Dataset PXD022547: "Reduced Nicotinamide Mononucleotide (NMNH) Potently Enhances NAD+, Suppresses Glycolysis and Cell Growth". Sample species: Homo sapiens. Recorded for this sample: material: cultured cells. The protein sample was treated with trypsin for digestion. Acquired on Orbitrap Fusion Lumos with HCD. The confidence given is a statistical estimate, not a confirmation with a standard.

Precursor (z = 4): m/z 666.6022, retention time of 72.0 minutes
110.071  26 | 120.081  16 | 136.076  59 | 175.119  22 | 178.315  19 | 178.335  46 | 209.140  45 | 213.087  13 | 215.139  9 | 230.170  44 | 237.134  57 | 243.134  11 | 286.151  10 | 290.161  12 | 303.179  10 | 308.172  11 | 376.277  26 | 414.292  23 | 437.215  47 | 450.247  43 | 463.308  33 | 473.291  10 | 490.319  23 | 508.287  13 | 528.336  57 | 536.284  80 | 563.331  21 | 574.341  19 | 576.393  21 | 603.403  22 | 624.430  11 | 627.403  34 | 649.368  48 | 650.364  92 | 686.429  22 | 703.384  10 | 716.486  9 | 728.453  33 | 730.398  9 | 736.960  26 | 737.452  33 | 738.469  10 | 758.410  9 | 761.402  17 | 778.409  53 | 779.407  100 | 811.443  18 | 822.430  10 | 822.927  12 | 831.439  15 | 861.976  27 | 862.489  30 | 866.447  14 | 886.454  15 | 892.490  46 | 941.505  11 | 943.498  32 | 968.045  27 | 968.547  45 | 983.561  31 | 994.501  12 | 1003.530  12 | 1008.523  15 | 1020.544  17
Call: HVAEVLEYTK[+229.1629]DEQLESLFQR, high, 99%
Formula: C116[13C]4H188N29[15N]O38
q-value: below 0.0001
Stretches of unproven order: H1-V2, Y8-T9, K10-E12
Peak labels: immonium H (110.071); immonium F (120.081); immonium Y (136.076); y1 (175.119); a2 (209.140); int LE-CO (215.139); cleaved tag (230.170); b2 (237.134); int LE (243.134); y2-NH3 (286.151); b3-H2O (290.161); y2 (303.179); b3 (308.172); b4 (437.215); y3 (450.247); int K[+229.1629]D (473.291); a5 (508.287); b5 (536.284); y4 (563.331); int TK[+229.1629]D (574.341); b6 (649.368); y5 (650.364); int TK[+229.1629]DE (703.384); int K[+229.1629]DEQ (730.398); y6-H2O (761.402); b7 (778.409); y6 (779.407); y11(2+) (811.443); b12(2+) (822.430); b12(2+) iso1 (822.927); b13(2+) (886.454); y7 (892.490); y13(2+) (943.498); y8-NH3 (1003.530); y8 (1020.544)